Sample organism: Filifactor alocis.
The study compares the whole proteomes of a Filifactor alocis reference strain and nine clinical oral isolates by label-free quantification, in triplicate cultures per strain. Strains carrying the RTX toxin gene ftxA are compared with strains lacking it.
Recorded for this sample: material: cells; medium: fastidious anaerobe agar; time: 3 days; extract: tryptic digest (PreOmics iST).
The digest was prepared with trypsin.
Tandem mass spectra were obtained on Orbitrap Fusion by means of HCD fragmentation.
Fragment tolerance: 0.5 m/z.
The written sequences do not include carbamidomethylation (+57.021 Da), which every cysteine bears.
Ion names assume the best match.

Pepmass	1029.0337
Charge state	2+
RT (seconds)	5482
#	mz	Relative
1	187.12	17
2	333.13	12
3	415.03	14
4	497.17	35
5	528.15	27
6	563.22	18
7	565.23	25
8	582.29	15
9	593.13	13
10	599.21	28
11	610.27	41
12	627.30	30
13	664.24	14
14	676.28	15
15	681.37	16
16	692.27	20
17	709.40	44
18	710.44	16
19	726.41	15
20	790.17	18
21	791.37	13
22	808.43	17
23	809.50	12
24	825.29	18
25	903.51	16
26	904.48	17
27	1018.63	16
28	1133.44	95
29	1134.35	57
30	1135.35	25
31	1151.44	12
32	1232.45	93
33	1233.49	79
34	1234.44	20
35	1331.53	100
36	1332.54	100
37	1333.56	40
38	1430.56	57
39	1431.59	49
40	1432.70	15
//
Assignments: 333.13 is y2, 563.22 is y4, 676.28 is y5, 790.17 is y6, 903.51 is y7, 1133.44 is y9, 1232.45 is y10, 1331.53 is y11, 1430.56 is y12, 627.30 is b6, 726.41 is b7, 825.29 is b8, 599.21 is a6, 1134.35 is y9 isotope, 1233.49 is y10 isotope, 1332.54 is y11 isotope, 1431.59 is y12 isotope
What it could be:
- VNEGNLVVVDDINLTEWK, probability 0.99
Modifications: none; Elemental formula: C91H145N23O31; Theoretical neutral mass: 2056.0477 Da; Mass error: +2.5 ppm; Share of listed intensity explained: 62%; Backbone bonds with an ion: 9 of 17; From protein: Large ribosomal subunit protein uL4 (rplD, D6GQ71); Position in protein: 118-135